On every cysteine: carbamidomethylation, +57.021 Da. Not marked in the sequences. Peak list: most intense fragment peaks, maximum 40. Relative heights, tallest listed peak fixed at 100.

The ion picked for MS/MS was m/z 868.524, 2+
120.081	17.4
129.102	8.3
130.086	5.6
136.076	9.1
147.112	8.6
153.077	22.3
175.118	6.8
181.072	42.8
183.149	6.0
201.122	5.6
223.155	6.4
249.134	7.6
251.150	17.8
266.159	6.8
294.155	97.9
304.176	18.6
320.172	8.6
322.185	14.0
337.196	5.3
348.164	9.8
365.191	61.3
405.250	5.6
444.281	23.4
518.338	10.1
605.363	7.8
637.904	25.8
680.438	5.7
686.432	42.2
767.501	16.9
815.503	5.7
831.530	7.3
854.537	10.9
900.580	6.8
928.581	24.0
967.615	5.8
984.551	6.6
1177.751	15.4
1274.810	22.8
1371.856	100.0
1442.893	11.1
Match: [+43.0058]-HLAPPPLLSPLLPSIK (confidence 99%)
Chemical formula: C83H138N20O20
Calculated mass: 1735.0396 Da
Intensity explained: 75%
Bond coverage: 10 of 15
Protein: Mediator of DNA damage checkpoint protein 1 (MDC1, Q14676)
Neutral mass: 1735.033 Da
Residues whose order the peaks leave open: P6-L7, P10-L12, P13-I15
Peak annotations:
1371.856	y13+
294.155	b2+
365.191	b3+
181.072	b1+
686.432	y13++
637.904	y12++
444.281	y4+
1274.810	y12+
153.077	a1+
767.501	y7+
1177.751	y11+
1442.893	y14+
854.537	y8+
147.112	y1+
129.102	y1-H2O+
605.363	PPPLLS internal
266.159	a2+
967.615	y9+
405.250	PPPL internal
130.086	y1-NH3+
201.122	LS internal
337.196	a3+

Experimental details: The origin of the sample is Homo sapiens. Sample conditions: run type: fraction series; strain: HEK293; material: cells; dose: 1 mg peptide; fraction: 06. Proteins were cut into peptides with trypsin. Fragmentation | HCD.